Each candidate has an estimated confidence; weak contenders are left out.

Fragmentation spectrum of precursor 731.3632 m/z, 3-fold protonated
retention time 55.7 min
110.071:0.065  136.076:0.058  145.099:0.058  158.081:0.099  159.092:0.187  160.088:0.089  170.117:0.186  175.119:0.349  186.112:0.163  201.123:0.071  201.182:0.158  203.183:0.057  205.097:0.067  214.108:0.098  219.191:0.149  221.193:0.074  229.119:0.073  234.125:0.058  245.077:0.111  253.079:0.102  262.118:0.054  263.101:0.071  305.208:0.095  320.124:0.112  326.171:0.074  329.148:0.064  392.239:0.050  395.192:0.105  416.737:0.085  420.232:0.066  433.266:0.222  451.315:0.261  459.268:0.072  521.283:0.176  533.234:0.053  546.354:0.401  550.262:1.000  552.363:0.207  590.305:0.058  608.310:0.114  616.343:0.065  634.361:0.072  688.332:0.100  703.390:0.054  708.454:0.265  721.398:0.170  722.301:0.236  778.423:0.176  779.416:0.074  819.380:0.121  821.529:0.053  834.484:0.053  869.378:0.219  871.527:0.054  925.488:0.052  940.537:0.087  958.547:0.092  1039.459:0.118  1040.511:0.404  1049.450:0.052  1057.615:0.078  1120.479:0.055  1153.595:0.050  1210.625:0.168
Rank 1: (+304.21)-SESLGFDLGLFGDPYDR (99%)
Precursor error: -2.8 ppm
Explained intensity: 44%
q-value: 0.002
Protein's organism: Penaeus vannamei
Neutral mass: 2191.068 Da
Cleavage: one end was not made by the enzyme
Residues the ladder does not order: G12-D13, P14-D16
Peak annotations: y4 = 550.26 | b7 = 1040.51 | y1 = 175.12 | y6 = 722.30 | y7 = 869.38 | b5 = 778.42 | b2 = 521.28 | b4 = 721.40 | b9 = 1210.63 | y9 = 1039.46 | b3 = 608.31 | internal GFD = 320.12 | tag ion = 305.21 | immonium Y = 136.08 | b3-H2O = 590.31 | b4-H2O = 703.39 | y4-NH3 = 533.23 | b6 = 925.49 | b8 = 1153.60 | b1 = 392.24

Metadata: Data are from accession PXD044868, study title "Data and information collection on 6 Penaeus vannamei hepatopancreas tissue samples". Species sampled: Penaeus vannamei. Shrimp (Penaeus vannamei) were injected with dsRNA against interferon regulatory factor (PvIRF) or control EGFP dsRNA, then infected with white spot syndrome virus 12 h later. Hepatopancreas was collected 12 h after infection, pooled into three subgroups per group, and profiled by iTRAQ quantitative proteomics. Protease used: trypsin. Instrument | Q Exactive HF.